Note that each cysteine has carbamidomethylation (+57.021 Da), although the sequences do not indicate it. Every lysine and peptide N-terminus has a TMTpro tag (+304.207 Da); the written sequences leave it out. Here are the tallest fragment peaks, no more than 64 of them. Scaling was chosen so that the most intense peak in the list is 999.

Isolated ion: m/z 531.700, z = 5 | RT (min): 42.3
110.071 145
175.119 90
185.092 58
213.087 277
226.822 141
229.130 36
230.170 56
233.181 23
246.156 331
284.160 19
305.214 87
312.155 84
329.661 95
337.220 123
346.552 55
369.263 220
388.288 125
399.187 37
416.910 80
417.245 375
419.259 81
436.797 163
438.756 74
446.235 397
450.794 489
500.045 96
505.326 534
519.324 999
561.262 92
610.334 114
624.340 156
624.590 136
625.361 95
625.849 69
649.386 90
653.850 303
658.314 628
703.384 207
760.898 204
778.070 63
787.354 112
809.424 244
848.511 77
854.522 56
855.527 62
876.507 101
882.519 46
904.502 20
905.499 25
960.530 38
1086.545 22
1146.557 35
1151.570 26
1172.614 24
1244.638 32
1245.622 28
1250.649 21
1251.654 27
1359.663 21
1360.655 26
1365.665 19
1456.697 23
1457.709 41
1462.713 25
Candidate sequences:
* KYHPDVSKEPDAEAR: confident
Molecular formula: C99[13C]21H191N25[15N]6O35 | Calculated mass: 2653.4645 Da | Bonds covered: 13 of 14 | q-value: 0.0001 | Measured neutral mass: 2653.464 Da | Order not fixed by the main ion series: A12-E13
Annotation:
110.071 145 immonium H
175.119 90 y(1)
185.092 58 int PD-CO
213.087 277 int PD
226.822 141 n/a
229.130 36 y(2)-NH3
230.170 56 n/a
233.181 23 n/a
246.156 331 y(2)
284.160 19 n/a
305.214 87 tag ion
312.155 84 int PDV
329.661 95 y(6)++
337.220 123 n/a
346.552 55 b(3)+++
369.263 220 b(1)++
388.288 125 n/a
399.187 37 int PDVS
416.910 80 n/a
417.245 375 b(5)+++
419.259 81 n/a
436.797 163 n/a
438.756 74 n/a
446.235 397 y(4)
450.794 489 b(2)++
500.045 96 n/a
505.326 534 n/a
519.324 999 b(3)++
561.262 92 y(5)
610.334 114 y(8)++
624.340 156 n/a
624.590 136 n/a
625.361 95 b(5)++
625.849 69 n/a
649.386 90 int SKE
653.850 303 y(9)++
658.314 628 y(6)
703.384 207 y(10)++
760.898 204 y(11)++
778.070 63 n/a
787.354 112 y(7)
809.424 244 y(12)++
848.511 77 n/a
854.522 56 n/a
855.527 62 n/a
876.507 101 n/a
882.519 46 n/a
904.502 20 n/a
905.499 25 n/a
960.530 38 int PDVSKE
1086.545 22 n/a
1146.557 35 n/a
1151.570 26 n/a
1172.614 24 n/a
1244.638 32 n/a
1245.622 28 n/a
1250.649 21 n/a
1251.654 27 n/a
1359.663 21 n/a
1360.655 26 n/a
1365.665 19 n/a
1456.697 23 n/a
1457.709 41 n/a
1462.713 25 n/a

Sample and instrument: Digestion: trypsin. Mass spectrometer used: Orbitrap Fusion Lumos.